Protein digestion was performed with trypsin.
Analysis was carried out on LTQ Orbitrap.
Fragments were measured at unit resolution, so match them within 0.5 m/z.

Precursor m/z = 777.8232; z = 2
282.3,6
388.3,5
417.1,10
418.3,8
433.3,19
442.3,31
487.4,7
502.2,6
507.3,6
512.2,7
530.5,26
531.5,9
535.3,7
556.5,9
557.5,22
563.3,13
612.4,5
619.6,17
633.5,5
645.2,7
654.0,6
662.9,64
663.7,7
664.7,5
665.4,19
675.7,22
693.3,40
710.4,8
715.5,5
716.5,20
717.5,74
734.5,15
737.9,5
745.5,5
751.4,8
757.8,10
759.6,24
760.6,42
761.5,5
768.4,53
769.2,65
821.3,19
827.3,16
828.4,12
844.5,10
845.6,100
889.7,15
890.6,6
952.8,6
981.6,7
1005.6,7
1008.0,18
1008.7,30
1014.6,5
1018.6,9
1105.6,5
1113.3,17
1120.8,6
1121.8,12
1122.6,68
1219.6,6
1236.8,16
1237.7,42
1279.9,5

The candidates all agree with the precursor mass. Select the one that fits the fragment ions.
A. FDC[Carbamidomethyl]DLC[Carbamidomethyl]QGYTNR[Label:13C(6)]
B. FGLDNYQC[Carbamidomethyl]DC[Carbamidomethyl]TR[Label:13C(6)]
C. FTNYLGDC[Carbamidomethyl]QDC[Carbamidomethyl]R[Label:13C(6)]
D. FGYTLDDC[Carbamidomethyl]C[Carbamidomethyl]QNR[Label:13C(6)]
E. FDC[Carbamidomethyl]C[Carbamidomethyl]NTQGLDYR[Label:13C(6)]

B fits best. b and y ions that find a matching peak: 0 for A, 13 for B, 1 for C, 2 for D and 1 for E.

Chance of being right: 0.99
Peak identities: y2+ at 282.3 | b4+ at 433.3 | y3+ at 442.3 | b5-NH3+ at 530.5 | b5-NH3+ isotope at 531.5 | y4+ at 557.5 | y9++ at 619.6 | b6+ at 710.4 | y5+ at 717.5 | parent-H2O++ at 769.2 | y6+ at 845.6 | b8-NH3+ at 981.6 | y7+ at 1008.7 | y8-NH3+ at 1105.6 | b9+ at 1113.3 | y8+ at 1122.6 | y9-H2O+ at 1219.6 | y9+ at 1237.7